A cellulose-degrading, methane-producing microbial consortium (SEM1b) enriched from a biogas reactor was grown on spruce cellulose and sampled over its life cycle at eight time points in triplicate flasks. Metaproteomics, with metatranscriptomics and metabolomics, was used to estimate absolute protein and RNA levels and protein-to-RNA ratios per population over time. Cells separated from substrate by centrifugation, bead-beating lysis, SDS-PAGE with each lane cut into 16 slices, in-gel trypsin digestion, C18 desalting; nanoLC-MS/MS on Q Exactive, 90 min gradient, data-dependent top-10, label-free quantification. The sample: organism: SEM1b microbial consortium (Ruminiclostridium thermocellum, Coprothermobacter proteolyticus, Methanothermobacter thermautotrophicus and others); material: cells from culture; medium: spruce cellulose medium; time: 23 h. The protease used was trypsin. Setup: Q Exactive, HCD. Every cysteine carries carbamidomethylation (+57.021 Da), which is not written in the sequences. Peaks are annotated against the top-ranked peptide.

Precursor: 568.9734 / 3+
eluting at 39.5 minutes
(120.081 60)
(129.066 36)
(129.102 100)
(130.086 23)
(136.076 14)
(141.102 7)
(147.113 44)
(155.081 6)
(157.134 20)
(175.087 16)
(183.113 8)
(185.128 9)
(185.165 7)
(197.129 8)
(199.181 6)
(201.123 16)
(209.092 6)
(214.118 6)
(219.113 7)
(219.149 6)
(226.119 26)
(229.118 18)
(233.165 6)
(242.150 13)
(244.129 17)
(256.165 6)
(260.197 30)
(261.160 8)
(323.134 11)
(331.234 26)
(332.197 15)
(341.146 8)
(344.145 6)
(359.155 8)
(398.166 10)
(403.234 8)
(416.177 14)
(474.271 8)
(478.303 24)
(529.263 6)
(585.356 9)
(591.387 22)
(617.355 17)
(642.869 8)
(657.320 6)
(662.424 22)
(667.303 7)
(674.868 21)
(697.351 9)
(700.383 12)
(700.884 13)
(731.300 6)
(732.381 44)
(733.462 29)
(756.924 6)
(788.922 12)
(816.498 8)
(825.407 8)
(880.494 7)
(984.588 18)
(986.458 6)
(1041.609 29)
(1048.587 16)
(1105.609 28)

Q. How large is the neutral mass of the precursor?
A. The value is 1703.898 Da, the product of (m/z − 1.00728) and 3.

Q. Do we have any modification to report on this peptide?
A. Yes, specifically oxidation on M10.

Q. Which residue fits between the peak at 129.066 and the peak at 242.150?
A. That is a gap of 113.084, so it matches leucine or isoleucine (L/I) (residue mass 113.084).

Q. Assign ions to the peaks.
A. 147.113 is y_1; 260.197 is y_2; 331.234 is y_3; 478.303 is y_4; 591.387 is y_5; 662.424 is y_6; 733.462 is y_7; 880.494 is y_8; 1048.587 is y_10; 1105.609 is y_11; 617.355 is y_12^2+; 674.868 is y_13^2+; 732.381 is y_14^2+; 788.922 is y_15^2+; 129.066 is b_2; 242.150 is b_3; 657.320 is b_7; 825.407 is b_9; 129.102 is y_1-18; 130.086 is y_1-17; 816.498 is y_8-64; 984.588 is y_10-64; 1041.609 is y_11-64; 585.356 is y_12-64^2+; 642.869 is y_13-64^2+; 700.383 is y_14-64^2+; 756.924 is y_15-64^2+; 155.081 is internal GP; 157.134 is internal AI-28; 185.128 is internal AI; 201.123 is internal ID-28; 219.113 is internal FA; 226.119 is internal GPA; 229.118 is internal ID; 233.165 is internal LF-28; 244.129 is internal DK; 256.165 is internal AAL; 261.160 is internal LF; 332.197 is internal ALF; 344.145 is internal IDD; 359.155 is internal DDK; 403.234 is internal AALF; 416.177 is internal DDKG; 120.081 is immonium F; 700.884 is y_14-64^2+ isotope

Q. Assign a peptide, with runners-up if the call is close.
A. GAIDDKGPAM(+15.99)AALFALK
Confidence: confident
Competing matches: none close

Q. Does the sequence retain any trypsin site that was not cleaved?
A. 1, after K6.